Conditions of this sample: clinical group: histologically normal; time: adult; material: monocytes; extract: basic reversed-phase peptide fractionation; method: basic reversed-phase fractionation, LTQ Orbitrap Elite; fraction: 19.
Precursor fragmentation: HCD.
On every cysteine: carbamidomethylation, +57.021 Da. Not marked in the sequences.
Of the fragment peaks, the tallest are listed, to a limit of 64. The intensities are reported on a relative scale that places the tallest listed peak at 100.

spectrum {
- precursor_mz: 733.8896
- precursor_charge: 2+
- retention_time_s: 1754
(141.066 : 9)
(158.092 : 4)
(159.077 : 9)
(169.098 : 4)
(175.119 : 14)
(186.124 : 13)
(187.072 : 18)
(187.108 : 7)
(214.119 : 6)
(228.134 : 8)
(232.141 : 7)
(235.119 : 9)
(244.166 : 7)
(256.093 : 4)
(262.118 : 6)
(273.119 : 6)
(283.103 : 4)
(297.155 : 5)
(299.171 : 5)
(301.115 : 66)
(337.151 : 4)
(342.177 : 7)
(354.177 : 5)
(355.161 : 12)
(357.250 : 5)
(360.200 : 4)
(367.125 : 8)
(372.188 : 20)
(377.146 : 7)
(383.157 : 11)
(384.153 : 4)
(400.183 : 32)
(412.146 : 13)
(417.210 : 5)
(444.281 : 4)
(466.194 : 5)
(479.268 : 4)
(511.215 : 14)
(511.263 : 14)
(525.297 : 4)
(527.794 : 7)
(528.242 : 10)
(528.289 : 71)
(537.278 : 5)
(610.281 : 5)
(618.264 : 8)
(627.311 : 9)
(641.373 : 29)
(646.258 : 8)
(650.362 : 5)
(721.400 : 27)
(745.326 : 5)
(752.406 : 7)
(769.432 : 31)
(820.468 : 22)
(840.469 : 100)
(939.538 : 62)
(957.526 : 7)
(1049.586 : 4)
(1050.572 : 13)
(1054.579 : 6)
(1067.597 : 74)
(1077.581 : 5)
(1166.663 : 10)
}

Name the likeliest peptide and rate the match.
N(deam)ANVQVAQLPAQGR (high)

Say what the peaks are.
158.092 = y(1)-NH3+; 159.077 = a(2)+; 169.098 = internal PA; 175.119 = y(1)+; 186.124 = internal NV-CO; 187.072 = b(2)+; 214.119 = internal NV; 228.134 = internal VQ; 232.141 = y(2)+; 273.119 = a(3)+; 283.103 = b(3)-H2O+; 297.155 = internal PAQ; 299.171 = internal QVA; 301.115 = b(3)+; 342.177 = internal NVQ; 354.177 = internal PAQG; 360.200 = y(3)+; 372.188 = a(4)+; 383.157 = b(4)-NH3+; 400.183 = b(4)+; 511.215 = b(5)-NH3+; 511.263 = y(5)-NH3+; 528.242 = b(5)+; 528.289 = y(5)+; 610.281 = b(6)-NH3+; 627.311 = b(6)+; 641.373 = y(6)+; 752.406 = y(7)-NH3+; 769.432 = y(7)+; 840.469 = y(8)+; 939.538 = y(9)+; 1050.572 = y(10)-NH3+; 1067.597 = y(10)+; 1166.663 = y(11)+